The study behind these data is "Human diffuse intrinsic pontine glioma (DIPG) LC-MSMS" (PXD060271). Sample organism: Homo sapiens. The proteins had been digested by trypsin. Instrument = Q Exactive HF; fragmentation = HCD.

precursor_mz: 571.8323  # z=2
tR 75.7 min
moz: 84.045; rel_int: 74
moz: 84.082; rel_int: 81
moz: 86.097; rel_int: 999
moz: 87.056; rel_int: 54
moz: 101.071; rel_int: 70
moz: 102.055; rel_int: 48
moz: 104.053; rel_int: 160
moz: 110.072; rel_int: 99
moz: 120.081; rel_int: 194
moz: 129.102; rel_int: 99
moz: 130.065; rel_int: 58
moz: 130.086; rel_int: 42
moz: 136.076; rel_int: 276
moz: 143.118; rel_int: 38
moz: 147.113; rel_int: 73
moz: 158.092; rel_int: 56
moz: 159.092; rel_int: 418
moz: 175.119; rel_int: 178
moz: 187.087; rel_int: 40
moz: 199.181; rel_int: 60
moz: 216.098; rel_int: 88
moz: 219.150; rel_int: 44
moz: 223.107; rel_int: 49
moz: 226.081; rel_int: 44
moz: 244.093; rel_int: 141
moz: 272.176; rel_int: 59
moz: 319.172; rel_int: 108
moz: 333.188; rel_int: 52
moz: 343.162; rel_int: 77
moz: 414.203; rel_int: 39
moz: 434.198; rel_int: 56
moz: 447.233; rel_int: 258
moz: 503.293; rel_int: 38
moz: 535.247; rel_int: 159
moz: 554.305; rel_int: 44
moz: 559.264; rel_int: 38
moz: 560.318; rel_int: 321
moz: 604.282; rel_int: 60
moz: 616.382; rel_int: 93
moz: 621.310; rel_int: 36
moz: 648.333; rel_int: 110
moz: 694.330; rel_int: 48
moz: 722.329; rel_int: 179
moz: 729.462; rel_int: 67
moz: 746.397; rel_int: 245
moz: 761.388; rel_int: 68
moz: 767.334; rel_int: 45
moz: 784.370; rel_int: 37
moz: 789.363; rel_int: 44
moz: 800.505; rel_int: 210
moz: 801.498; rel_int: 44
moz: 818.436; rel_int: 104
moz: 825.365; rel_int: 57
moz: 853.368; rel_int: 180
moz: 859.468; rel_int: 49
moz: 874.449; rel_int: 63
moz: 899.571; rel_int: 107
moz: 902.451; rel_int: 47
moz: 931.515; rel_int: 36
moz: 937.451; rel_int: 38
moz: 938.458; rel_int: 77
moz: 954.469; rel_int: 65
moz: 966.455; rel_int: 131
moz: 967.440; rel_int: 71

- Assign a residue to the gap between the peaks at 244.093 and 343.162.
  The difference is 99.069, which corresponds to valine (V), residue mass 99.068.

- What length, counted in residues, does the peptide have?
  10 residues.

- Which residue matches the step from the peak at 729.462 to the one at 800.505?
  A difference of 71.043 is observed; it matches alanine (A), residue mass 71.037.

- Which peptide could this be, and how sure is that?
  1) NEVAILQSLR: 99%

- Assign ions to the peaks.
  84.045 (E-H2O immonium), 86.097 (L/I immonium), 87.056 (a1+), 101.071 (Q immonium), 102.055 (E immonium), 158.092 (y1-NH3+), 175.119 (y1+), 216.098 (a2+), 226.081 (b2-H2O+), 244.093 (b2+), 343.162 (b3+), 414.203 (b4+), 503.293 (y4+), 616.382 (y5+), 729.462 (y6+), 800.505 (y7+), 899.571 (y8+)